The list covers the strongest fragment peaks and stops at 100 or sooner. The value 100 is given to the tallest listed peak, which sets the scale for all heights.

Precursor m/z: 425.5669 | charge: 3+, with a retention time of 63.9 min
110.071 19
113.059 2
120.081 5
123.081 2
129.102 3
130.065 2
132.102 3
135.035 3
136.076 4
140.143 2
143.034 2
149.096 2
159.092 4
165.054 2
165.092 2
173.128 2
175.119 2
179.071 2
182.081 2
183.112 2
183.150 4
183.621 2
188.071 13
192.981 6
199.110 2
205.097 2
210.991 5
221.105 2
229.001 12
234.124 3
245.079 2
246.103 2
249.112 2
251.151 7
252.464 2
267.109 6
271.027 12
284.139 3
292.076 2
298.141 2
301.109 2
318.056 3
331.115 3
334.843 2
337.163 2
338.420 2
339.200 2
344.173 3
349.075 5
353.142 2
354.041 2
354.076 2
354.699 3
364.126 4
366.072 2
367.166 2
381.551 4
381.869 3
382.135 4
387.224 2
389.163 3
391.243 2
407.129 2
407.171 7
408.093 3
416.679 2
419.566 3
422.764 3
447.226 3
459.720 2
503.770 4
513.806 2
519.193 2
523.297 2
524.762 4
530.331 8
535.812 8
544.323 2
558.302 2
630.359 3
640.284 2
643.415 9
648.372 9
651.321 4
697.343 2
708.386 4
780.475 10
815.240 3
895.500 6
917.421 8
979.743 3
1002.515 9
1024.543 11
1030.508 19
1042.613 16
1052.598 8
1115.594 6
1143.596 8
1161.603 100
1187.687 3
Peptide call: IHEDHLRELL
Confidence in the match: 0.99
Formula: C56H91N17O17
Precursor error: +0.8 ppm
Backbone bonds with an ion: 8 of 9
Residues whose order the peaks leave open: R7-E8
Peak identities:
Imm-H: 110.071
y1+: 132.102
b2+: 251.151
int. HED-H2O: 364.126
int. HED: 382.135
prec-H2O+++: 419.566
y8-H2O++: 503.770
int. HEDH: 519.193
y4+: 530.331
y5+: 643.415
y6+: 780.475
y7+: 895.500
a8+: 1002.515
y8+: 1024.543
b8+: 1030.508
a9+: 1115.594
b9+: 1143.596
y9+: 1161.603

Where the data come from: The sample is from Homo sapiens. Conditions of this sample: material: primary tumor tissue (colon); clinical group: colorectal adenocarcinoma; extract: HLA class I peptides (W6/32 immunoprecipitation). Keep in mind that nobody digested this sample with a protease before measuring it. Instrument used: Orbitrap Ascend.